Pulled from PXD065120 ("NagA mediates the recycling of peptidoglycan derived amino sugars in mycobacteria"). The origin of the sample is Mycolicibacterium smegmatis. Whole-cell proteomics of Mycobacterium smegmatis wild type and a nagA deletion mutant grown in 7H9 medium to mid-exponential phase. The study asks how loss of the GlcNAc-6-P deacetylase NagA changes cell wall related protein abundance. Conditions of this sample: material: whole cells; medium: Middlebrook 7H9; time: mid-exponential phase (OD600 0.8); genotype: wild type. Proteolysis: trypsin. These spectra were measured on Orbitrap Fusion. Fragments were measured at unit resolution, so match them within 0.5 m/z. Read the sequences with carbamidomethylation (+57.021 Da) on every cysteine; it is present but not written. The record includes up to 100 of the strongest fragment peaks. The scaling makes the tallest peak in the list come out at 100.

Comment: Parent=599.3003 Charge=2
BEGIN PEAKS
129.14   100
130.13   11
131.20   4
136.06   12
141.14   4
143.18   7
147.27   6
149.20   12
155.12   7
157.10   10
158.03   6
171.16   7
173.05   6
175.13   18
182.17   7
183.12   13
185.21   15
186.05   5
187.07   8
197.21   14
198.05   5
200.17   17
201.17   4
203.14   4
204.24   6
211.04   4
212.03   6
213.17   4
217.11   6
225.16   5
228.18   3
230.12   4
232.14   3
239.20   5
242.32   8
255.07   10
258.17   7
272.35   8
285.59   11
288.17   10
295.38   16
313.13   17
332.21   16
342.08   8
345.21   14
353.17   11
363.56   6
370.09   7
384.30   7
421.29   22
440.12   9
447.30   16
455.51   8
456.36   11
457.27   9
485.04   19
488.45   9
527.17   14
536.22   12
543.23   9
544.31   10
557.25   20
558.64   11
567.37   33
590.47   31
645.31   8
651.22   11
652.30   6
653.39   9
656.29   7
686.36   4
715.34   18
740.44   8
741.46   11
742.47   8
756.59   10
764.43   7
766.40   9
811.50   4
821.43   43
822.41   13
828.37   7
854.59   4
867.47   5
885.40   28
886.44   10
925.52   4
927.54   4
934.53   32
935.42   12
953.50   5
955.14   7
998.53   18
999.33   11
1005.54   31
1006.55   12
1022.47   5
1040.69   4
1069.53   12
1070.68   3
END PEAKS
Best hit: KAIGIDDYM(ox)R
Confidence: 0.99
Chemical formula: C51H84N14O17S; Calculated monoisotopic mass: 1196.5860 Da; Explained intensity: 26%; Source protein: Dihydrolipoyl dehydrogenase (lpd, I7FX95); Residues: 289-298; Taxon: Mycolicibacterium smegmatis; Precursor neutral mass: 1196.586 Da; Order not fixed by the main ion series: D6-M9
Peaks accounted for: 136.06 Y immonium, 157.10 y1-H2O, 175.13 y1, 182.17 b2-H2O, 183.12 b2-NH3, 200.17 b2, 313.13 b3, 353.17 b4-NH3, 590.47 precursor-H2O²⁺, 715.34 y5, 828.37 y6, 867.47 y7-H2O, 885.40 y7, 886.44 y7 iso1, 998.53 y8, 999.33 y8 iso1, 1005.54 b9-H2O, 1006.55 b9-H2O iso1, 1069.53 y9, 1070.68 y9 iso1